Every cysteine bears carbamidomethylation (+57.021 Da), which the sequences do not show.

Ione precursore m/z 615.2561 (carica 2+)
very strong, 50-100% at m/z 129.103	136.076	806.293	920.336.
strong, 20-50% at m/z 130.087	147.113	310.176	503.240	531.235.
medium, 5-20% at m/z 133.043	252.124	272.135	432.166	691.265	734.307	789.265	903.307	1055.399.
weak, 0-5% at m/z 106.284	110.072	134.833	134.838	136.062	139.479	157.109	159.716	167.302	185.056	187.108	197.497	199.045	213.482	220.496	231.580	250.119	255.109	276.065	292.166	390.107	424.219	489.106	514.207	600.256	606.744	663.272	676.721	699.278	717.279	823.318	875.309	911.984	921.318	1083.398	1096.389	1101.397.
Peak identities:
* 136.076 = immonium Y
* 806.293 = b6
* 129.103 = y1-H2O
* 920.336 = b7
* 147.113 = y1
* 130.087 = y1-NH3
* 531.235 = b4
* 310.176 = y2
* 503.240 = a4
* 1055.399 = y8-H2O
* 691.265 = b5
* 432.166 = b3
* 903.307 = b7-NH3
* 133.043 = immonium C(cam)
* 789.265 = b6-NH3
* 272.135 = b2
* 663.272 = a5
* 276.065 = internal-DC
* 424.219 = y3
* 292.166 = y2-H2O
* 255.109 = b2-NH3
* 1083.398 = b8
* 390.107 = internal-CDN
* 606.744 = parent-NH3++
* 514.207 = b4-NH3
* 699.278 = y5
Best hit: RDCVCDNYK, 99%
Calculated monoisotopic mass: 1228.4965 Da
Mass error: +0.9 ppm
Protein match: Epithelial cell adhesion molecule (Epcam, Q99JW5)
Residues: 25-33
Protein's organism: Mus musculus
Cleavage: one end was not made by the enzyme

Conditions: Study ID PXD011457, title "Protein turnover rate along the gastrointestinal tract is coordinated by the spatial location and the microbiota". The origin of the sample is Mus musculus. The sample: fraction: SAX fraction pH 3. Proteolytic enzyme: trypsin. Fragmentation method: HCD.